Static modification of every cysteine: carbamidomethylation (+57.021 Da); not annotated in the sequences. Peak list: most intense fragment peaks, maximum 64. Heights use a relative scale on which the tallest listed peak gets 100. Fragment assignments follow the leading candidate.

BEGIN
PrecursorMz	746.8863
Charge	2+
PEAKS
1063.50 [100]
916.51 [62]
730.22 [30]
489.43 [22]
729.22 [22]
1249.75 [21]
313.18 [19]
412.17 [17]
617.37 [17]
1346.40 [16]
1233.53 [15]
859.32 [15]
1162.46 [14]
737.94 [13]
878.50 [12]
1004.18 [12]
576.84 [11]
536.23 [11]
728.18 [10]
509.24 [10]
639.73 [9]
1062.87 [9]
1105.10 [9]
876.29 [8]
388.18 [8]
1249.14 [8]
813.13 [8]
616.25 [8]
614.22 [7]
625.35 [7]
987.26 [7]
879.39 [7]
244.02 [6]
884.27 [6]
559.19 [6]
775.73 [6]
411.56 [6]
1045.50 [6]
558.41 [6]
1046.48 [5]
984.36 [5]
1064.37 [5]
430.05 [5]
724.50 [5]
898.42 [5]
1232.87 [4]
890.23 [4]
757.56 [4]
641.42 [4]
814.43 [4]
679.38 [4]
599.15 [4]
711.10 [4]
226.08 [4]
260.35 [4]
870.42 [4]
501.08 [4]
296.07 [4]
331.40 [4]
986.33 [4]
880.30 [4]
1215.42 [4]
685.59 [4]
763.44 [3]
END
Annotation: y(9) (1063.50); y(8) (916.51); y(6) (730.22); y(4) (489.43); y(11) (1249.75); b(3)-H2O (313.18); b(4)-H2O (412.17); y(5) (617.37); b(12) (1346.40); b(11) (1233.53); y(7) or b(8)-NH3 (859.32); y(10) (1162.46); precursor-H2O^2 (737.94); b(9) (1004.18); b(8) (876.29); y(3) (388.18); y(11)^2 (625.35); b(9)-NH3 (987.26); b(2) (244.02); b(5)-H2O (559.19); y(9)-H2O (1045.50); y(9)+i (1064.37); b(4) (430.05); y(8)-H2O (898.42); y(5)-H2O (599.15); b(2)-H2O (226.08); b(9)-H2O (986.33); b(11)-H2O (1215.42)
ID: NESVFGELQTQLK [0.99]
Modified residues: none; Molecular formula: C65H105N17O23; Calculated monoisotopic mass: 1491.7569 Da; Protein: Mitochondrial outer membrane protein porin 3 (VDAC3, Q7F4F8); Position in protein: 47-59; Residues the ladder does not order: N1-E2, G6-E7

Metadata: Derived from Oryza sativa. Sample details: material: undifferentiated cultured cells; extract: tryptic digest; fraction: SCX fraction 2. Proteolysis was carried out with trypsin. Instrument: LTQ Orbitrap. Fragment masses are of low resolution, good to about 0.5 m/z.